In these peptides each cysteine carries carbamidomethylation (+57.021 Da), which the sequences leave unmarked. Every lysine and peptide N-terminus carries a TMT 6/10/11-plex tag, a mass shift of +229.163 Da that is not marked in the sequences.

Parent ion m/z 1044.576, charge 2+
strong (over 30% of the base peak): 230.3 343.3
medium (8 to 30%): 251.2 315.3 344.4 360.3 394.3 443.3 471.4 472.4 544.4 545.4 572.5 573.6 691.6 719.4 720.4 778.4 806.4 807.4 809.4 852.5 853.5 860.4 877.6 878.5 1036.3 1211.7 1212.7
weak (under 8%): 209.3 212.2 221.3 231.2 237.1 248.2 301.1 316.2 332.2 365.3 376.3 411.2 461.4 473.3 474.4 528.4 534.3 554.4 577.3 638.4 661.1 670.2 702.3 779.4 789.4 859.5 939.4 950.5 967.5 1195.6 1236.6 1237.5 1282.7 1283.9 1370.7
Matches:
  LQTFSAPFDTINLHVR (prob. 99%)
Modifications: only the fixed ones; Calculated monoisotopic mass: 2087.1367 Da; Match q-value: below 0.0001; Organism: Mus musculus; Order not fixed by the main ion series: P7-F8, T10-I11, N12-L13, H14-R16
Labelled peaks: y3 at 411.2 | y5 at 638.4 | y7 at 852.5 | y8 at 967.5 | y10 at 1211.7 | y11 at 1282.7 | y14^2 at 809.4 | b1 at 343.3 | b2 at 471.4 | b3 at 572.5 | b4 at 719.4 | b5 at 806.4 | b6 at 877.6 | b9 at 1236.6 | y3-NH3 at 394.3 | y8-NH3 at 950.5 | b3-H2O at 554.4 | b4-NH3 at 702.3 | b5-NH3 at 789.4 | b6-H2O at 859.5 | b6-NH3 at 860.4 | a1 at 315.3 | a2 at 443.3 | a3 at 544.4 | a4 at 691.6 | b2+i at 472.4 | b4+i at 720.4 | b9+i at 1237.5

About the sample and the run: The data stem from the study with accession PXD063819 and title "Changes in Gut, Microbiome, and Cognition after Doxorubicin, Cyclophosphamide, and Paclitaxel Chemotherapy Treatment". Source species: Mus musculus. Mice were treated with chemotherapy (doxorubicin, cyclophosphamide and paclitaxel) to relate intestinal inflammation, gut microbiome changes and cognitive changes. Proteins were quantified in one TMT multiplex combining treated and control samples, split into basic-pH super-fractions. Digestion protease: trypsin. The data come from Orbitrap Eclipse. Fragment masses are of low resolution, good to about 0.5 m/z.